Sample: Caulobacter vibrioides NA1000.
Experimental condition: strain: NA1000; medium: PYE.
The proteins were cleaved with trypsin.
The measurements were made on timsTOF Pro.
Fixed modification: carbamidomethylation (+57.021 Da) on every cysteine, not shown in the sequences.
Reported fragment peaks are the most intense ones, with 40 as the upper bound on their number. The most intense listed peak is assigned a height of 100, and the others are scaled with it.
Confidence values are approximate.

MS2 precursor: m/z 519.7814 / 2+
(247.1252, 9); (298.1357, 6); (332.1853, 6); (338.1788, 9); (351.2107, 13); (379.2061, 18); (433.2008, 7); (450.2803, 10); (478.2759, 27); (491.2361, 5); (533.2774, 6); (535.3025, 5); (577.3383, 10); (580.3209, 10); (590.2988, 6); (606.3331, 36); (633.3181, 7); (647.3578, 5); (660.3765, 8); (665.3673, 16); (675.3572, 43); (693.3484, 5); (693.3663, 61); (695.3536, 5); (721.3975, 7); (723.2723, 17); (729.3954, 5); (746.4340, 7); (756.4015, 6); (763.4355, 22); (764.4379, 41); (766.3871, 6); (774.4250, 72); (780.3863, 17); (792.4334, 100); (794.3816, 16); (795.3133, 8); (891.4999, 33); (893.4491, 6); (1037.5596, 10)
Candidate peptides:
- ALGHVQSVVE (high, 99%)
Mods: none
Formula: C45H75N13O15
Intensity explained: 72%
Protein's organism: Caulobacter vibrioides
Specificity: one end was not made by the enzyme
Annotation:
(247.1252, 9) y2; (298.1357, 6) unknown; (332.1853, 6) unknown; (338.1788, 9) b7-H2O²⁺; (351.2107, 13) a4; (379.2061, 18) b4; (433.2008, 7) unknown; (450.2803, 10) a5; (478.2759, 27) b5; (491.2361, 5) unknown; (533.2774, 6) unknown; (535.3025, 5) unknown; (577.3383, 10) unknown; (580.3209, 10) unknown; (590.2988, 6) unknown; (606.3331, 36) b6; (633.3181, 7) unknown; (647.3578, 5) unknown; (660.3765, 8) unknown; (665.3673, 16) a7; (675.3572, 43) b7-H2O; (693.3484, 5) unknown; (693.3663, 61) b7; (695.3536, 5) unknown; (721.3975, 7) unknown; (723.2723, 17) unknown; (729.3954, 5) unknown; (746.4340, 7) unknown; (756.4015, 6) unknown; (763.4355, 22) unknown; (764.4379, 41) a8; (766.3871, 6) unknown; (774.4250, 72) b8-H2O; (780.3863, 17) y7-NH3; (792.4334, 100) b8; (794.3816, 16) unknown; (795.3133, 8) unknown; (891.4999, 33) b9; (893.4491, 6) unknown; (1037.5596, 10) unknown